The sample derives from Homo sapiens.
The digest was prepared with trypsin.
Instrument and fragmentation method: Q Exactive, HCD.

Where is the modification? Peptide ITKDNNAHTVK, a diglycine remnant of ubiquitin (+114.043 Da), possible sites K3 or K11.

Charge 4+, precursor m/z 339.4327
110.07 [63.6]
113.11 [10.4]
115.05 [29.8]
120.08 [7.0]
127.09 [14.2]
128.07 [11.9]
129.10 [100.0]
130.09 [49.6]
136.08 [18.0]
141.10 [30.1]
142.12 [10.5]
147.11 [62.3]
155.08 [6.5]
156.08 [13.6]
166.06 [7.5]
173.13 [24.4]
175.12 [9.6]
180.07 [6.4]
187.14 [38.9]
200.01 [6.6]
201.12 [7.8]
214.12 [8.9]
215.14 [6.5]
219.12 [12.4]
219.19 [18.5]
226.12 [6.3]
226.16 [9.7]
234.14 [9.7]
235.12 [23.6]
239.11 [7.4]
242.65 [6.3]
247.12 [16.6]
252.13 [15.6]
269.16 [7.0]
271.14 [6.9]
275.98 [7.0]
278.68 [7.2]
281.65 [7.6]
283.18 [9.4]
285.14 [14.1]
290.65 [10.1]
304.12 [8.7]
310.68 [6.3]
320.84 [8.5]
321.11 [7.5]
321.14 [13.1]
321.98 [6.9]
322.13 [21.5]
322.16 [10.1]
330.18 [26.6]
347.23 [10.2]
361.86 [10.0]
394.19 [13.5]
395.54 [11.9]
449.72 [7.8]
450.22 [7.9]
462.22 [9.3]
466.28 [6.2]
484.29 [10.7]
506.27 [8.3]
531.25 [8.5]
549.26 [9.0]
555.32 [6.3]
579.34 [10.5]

The residue carrying it is K3: ITK(gg)DNNAHTVK. Supporting ion data: y1 at 147.11, y3 at 347.23 and y4 at 484.29. Fit: K3, not K11.

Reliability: 0.99
Peak annotations:
imm(H): 110.07
y1-H2O: 129.10
y1-NH3: 130.09
y1: 147.11
a2: 187.14
b2: 215.14
y4++: 242.65
y5-H2O++: 269.16
y3: 347.23
y8++: 449.72
y8++ isotope: 450.22
y4-H2O: 466.28
y4: 484.29
y5: 555.32